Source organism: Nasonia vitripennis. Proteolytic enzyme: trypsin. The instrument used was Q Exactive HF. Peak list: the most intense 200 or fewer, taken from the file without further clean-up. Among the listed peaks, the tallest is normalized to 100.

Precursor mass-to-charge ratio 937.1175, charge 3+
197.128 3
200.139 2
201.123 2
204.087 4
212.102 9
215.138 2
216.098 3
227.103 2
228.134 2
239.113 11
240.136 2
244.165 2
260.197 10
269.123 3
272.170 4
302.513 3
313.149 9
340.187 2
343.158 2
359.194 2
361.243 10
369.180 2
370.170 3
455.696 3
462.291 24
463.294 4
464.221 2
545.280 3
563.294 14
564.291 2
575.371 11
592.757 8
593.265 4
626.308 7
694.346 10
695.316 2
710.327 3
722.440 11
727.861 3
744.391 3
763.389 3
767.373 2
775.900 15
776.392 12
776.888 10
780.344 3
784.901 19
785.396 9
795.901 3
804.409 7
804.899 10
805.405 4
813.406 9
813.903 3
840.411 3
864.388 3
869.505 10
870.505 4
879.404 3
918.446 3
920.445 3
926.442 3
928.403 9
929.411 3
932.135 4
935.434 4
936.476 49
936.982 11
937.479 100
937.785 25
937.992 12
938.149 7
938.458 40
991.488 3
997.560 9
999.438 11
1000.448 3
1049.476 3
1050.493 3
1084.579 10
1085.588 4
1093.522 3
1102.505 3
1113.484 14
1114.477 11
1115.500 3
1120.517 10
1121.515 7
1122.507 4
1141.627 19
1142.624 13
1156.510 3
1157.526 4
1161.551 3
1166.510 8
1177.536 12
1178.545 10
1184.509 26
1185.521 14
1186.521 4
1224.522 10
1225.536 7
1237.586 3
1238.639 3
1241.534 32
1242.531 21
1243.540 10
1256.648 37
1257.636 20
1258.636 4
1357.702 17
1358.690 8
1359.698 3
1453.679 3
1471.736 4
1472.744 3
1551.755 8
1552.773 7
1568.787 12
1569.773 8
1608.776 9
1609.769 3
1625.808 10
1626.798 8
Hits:
  HTGPGIM(+15.99)SMANAGPNTN(+0.98)GSQFFITTIK - 0.95
  HTGPGIMSM(+15.99)ANAGPNTN(+0.98)GSQFFITTIK - 0.05
Positional isomers that this scan does not fully resolve.
Modified residues: oxidation on M7 and deamidation on N17 | Elemental formula: C121H189N33O40S2 | Mass error: +3.4 ppm | Matched intensity: 59% | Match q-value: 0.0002 | From protein: Peptidyl-prolyl cis-trans isomerase (100114083, K7IM71) | Protein positions: 92-118 | Residues whose order the peaks leave open: H1-T2, G3-I6, S8-M9, I26-K27
Peak annotations, taking the likeliest candidate: 260.197 [y2]; 361.243 [y3]; 462.291 [y4]; 575.371 [y5]; 722.440 [y6]; 869.505 [y7]; 997.560 [y8]; 1084.579 [y9]; 1141.627 [y10]; 1256.648 [y11]; 1357.702 [y12]; 1471.736 [y13]; 1568.787 [y14]; 784.901 [y14++]; 1625.808 [y15]; 813.406 [y15++]; 1050.493 [y20++]; 239.113 [b2]; 563.294 [b6]; 710.327 [b7]; 928.403 [b9]; 999.438 [b10]; 1113.484 [b11]; 1184.509 [b12]; 592.757 [b12++]; 1241.534 [b13]; 1238.639 [y11-H2O]; 727.861 [y13-NH3++]; 1551.755 [y14-NH3]; 775.900 [y14-H2O++]; 1608.776 [y15-NH3]; 804.409 [y15-H2O++]; 804.899 [y15-NH3++]; 840.411 [y16-NH3++]; 1115.500 [y21-NH3++]; 545.280 [b6-H2O]; 455.696 [b9-H2O++]; 935.434 [b10-CH4SO]; 1049.476 [b11-CH4SO]; 1120.517 [b12-CH4SO]; 1166.510 [b12-H2O]; 1177.536 [b13-CH4SO]; 1224.522 [b13-NH3]; 197.128 [int(IT-H2O)]; 212.102 [int(PN)]; 215.138 [int(IT)]; 216.098 [int(NT)]; 269.123 [int(GPN)]; 313.149 [int(PNT)]; 370.170 [int(GPNT)]; 463.294 [y4 M+1]; 785.396 [y14++ M+1]; 805.405 [y15-NH3++ M+1]; 813.903 [y15++ M+1]; 870.505 [y7 M+1]; 929.411 [b9 M+1]; 1000.448 [b10 M+1]; 1085.588 [y9 M+1]; 1121.515 [b12-CH4SO M+1]; 1142.624 [y10 M+1]; 1178.545 [b13-CH4SO M+1]; 1185.521 [b12 M+1]; 1186.521 [b12 M+2]; 1225.536 [b13-NH3 M+1]; 1242.531 [b13 M+1]; 1243.540 [b13 M+2]; 1472.744 [y13 M+1]; 1609.769 [y15-NH3 M+1]; 1626.798 [y15 M+1]